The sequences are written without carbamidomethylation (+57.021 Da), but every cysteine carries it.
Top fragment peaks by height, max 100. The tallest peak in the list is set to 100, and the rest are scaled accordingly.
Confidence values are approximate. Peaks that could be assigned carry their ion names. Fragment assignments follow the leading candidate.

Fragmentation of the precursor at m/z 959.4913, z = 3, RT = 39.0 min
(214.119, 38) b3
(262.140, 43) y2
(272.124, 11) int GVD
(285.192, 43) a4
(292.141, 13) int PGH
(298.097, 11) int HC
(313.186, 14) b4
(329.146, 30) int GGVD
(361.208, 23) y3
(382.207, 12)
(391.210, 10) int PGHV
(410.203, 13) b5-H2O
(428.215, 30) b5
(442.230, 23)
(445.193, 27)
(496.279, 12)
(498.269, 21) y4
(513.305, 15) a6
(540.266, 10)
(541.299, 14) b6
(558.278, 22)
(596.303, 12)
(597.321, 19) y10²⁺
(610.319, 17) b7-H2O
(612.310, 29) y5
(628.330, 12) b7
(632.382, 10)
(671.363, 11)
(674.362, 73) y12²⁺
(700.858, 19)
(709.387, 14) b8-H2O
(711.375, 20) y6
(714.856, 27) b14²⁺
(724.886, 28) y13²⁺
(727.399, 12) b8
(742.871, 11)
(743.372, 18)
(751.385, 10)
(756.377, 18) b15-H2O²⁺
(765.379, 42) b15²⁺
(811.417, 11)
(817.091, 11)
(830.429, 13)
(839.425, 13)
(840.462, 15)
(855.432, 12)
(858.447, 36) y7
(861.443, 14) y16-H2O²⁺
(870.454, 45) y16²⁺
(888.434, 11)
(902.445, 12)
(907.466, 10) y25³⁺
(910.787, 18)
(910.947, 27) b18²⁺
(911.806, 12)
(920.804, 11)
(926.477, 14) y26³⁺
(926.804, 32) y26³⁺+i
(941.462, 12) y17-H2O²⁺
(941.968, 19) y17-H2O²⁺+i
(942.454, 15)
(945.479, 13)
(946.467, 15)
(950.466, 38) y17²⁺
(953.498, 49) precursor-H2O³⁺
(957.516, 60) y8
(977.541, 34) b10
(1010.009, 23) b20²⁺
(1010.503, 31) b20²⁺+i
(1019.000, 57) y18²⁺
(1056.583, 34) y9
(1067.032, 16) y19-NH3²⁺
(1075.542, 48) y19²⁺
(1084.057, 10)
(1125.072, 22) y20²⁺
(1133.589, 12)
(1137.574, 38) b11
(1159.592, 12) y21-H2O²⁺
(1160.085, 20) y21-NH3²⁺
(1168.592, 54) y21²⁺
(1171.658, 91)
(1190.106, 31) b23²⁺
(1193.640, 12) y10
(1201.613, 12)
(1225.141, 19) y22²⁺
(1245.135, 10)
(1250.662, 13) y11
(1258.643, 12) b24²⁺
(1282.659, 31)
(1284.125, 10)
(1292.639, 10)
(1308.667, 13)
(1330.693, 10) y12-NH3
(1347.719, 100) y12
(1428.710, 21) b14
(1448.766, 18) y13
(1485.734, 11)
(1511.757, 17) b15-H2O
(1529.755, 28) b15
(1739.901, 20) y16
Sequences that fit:
  VGGVDLSVLHCPGHTPGHVVFVNHVDK (very high, 99%)
Modifications: only the fixed ones | Theoretical neutral mass: 2875.4552 Da | Intensity explained: 74% | Bonds covered: 23 of 26 | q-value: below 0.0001 | Taxon: Photorhabdus laumondii | Observed mass: 2875.452 Da | Order taken from the database: P12-H14, D26-K27

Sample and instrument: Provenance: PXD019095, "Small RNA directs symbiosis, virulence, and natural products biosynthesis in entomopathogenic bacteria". Material from Photorhabdus laumondii was analysed. The proteins had been digested by trypsin. The mass spectrometer used for acquisition was Q Exactive.